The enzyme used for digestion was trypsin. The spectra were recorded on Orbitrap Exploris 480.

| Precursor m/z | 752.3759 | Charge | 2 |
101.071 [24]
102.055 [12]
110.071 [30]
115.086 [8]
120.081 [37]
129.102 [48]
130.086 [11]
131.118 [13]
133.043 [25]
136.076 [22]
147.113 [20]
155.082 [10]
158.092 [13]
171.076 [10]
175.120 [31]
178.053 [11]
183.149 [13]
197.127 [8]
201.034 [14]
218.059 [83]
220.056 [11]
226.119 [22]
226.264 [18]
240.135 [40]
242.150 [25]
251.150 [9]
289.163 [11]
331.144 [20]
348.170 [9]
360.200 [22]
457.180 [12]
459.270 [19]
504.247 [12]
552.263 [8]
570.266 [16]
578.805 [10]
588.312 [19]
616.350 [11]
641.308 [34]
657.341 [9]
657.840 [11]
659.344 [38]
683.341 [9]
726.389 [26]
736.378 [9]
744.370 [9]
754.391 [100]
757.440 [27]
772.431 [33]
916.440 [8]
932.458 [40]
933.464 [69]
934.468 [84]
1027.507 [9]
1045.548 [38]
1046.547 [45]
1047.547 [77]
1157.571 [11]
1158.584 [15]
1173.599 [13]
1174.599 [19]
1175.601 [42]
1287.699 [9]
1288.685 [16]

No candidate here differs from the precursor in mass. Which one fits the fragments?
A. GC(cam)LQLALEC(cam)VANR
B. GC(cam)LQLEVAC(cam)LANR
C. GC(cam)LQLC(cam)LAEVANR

C
Matching the b and y ions to the spectrum gives 9 for A, 8 for B and 13 for C.

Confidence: near certain
Fragment matches: immonium Q (101.071) | immonium E (102.055) | immonium C(cam) (133.043) | y1-NH3+ (158.092) | y1+ (175.120) | b2+ (218.059) | y2+ (289.163) | b3+ (331.144) | y3+ (360.200) | y4+ (459.270) | y5+ (588.312) | y6+ (659.344) | y7+ (772.431) | b8+ (916.440) | y8+ (932.458) | y9+ (1045.548) | y9+ M+1 (1046.547) | y10+ (1173.599)